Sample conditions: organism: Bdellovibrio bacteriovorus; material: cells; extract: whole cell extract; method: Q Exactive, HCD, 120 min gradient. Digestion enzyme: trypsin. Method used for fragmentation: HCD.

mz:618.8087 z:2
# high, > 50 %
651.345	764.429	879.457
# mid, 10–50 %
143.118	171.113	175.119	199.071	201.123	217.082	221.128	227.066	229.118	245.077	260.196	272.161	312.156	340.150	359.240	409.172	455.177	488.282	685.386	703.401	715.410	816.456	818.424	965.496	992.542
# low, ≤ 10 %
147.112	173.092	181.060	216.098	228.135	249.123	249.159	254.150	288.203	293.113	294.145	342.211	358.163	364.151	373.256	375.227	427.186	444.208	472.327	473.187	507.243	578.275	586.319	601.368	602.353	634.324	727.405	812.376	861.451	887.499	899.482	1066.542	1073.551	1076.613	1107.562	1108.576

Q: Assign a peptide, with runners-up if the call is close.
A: EDLDLYEAIR (very strong)

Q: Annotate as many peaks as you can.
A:
175.12 y1
288.20 y2
359.24 y3
488.28 y4
651.35 y5
764.43 y6
879.46 y7
992.54 y8
1107.56 y9
245.08 b2
358.16 b3
473.19 b4
342.21 y3-NH3
634.32 y5-NH3
861.45 y7-H2O
227.07 b2-H2O
340.15 b3-H2O
455.18 b4-H2O
217.08 a2
201.12 int. DL-CO
229.12 int. DL
293.11 int. YE
364.15 int. YEA